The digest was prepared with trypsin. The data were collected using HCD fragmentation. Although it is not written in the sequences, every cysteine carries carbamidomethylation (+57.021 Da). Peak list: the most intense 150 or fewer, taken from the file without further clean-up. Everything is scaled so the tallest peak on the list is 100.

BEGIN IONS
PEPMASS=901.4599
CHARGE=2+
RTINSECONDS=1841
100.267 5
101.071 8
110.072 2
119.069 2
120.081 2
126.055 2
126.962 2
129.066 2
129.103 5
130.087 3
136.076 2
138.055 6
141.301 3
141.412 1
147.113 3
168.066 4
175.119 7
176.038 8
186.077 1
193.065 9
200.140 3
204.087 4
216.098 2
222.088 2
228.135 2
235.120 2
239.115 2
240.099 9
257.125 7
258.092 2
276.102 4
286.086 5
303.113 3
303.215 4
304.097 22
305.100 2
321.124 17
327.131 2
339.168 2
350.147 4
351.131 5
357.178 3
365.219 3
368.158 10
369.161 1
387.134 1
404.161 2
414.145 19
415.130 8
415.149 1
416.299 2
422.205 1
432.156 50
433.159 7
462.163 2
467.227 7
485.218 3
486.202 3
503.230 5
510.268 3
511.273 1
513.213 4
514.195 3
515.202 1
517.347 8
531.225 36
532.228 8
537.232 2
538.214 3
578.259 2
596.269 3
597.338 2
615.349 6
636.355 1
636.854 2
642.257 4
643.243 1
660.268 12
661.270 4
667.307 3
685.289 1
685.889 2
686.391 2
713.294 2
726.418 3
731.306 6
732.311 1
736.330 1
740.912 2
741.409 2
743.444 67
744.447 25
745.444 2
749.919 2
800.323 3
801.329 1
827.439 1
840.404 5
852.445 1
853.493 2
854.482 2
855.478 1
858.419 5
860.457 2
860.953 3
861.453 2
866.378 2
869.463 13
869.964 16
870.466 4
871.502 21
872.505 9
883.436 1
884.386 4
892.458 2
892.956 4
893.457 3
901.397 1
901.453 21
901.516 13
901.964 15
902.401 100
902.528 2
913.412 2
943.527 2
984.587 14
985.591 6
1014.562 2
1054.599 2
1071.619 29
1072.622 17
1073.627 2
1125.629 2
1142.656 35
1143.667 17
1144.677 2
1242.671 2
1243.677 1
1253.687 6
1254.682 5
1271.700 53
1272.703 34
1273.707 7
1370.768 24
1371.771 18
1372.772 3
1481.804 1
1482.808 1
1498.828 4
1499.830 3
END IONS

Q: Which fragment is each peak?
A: 147.113 = y1 +K; 303.215 = y2 +R; 416.299 = y3 +L; 517.347 = y4 +T; 743.444 = y6 +PE; 871.502 = y7 +Q; 984.587 = y8 +L; 1071.619 = y9 +S; 1142.656 = y10 +A; 1271.700 = y11 +E; 636.355 = y11^2; 1370.768 = y12 +V; 685.889 = y12^2; 1498.828 = y13 +Q; 749.919 = y13^2; 176.038 = b1 +[Formyl]-M[Oxidation]; 304.097 = b2 +Q; 432.156 = b3 +Q; 531.225 = b4 +V; 660.268 = b5 +E; 731.306 = b6 +A; 129.103 = y1-18; 130.087 = y1-17; 726.418 = y6-17; 853.493 = y7-18; 854.482 = y7-17; 1054.599 = y9-17; 1125.629 = y10-17; 1253.687 = y11-18; 1481.804 = y13-17; 740.912 = y13-18^2; 741.409 = y13-17^2; 240.099 = b2-64; 286.086 = b2-18; 368.158 = b3-64; 414.145 = b3-18; 415.130 = b3-17; 467.227 = b4-64; 513.213 = b4-18; 514.195 = b4-17; 596.269 = b5-64; 642.257 = b5-18; 643.243 = b5-17; 667.307 = b6-64; 713.294 = b6-18; 800.323 = b7-18; 913.412 = b8-18; 276.102 = a2; 404.161 = a3; 503.230 = a4; 869.463 = precursor-64^2; 892.458 = precursor-18^2; 892.956 = precursor-17^2; 200.140 = internal QV-28; 228.135 = internal QV; 257.125 = internal QQ; 339.168 = internal QVE-18; 357.178 = internal QVE; 597.338 = internal PETLR; 101.071 = imm. Q; 305.100 = b2 isotope; 369.161 = b3-64 isotope; 415.149 = b3-18 isotope; 433.159 = b3 isotope; 515.202 = b4-17 isotope; 532.228 = b4 isotope; 661.270 = b5 isotope; 686.391 = y12^2 isotope; 732.311 = b6 isotope; 744.447 = y6 isotope; 745.444 = y6 2nd isotope; 801.329 = b7-18 isotope; 855.478 = y7-17 isotope; 869.964 = precursor-64^2 isotope; 870.466 = precursor-64^2 2nd isotope; 872.505 = y7 isotope; 893.457 = precursor-17^2 isotope; 985.591 = y8 isotope; 1072.622 = y9 isotope; 1073.627 = y9 2nd isotope; 1143.667 = y10 isotope; 1144.677 = y10 2nd isotope; 1254.682 = y11-18 isotope; 1272.703 = y11 isotope; 1273.707 = y11 2nd isotope; 1371.771 = y12 isotope; 1372.772 = y12 2nd isotope; 1482.808 = y13-17 isotope; 1499.830 = y13 isotope

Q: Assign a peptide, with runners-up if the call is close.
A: [Formyl]-M[Oxidation]QQVEASLQPETLRK, 85%

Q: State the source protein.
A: Serine protease inhibitor A3C (Serpina3c, P29621), residues 282 to 296 (not unique: other genes encoding it, 5).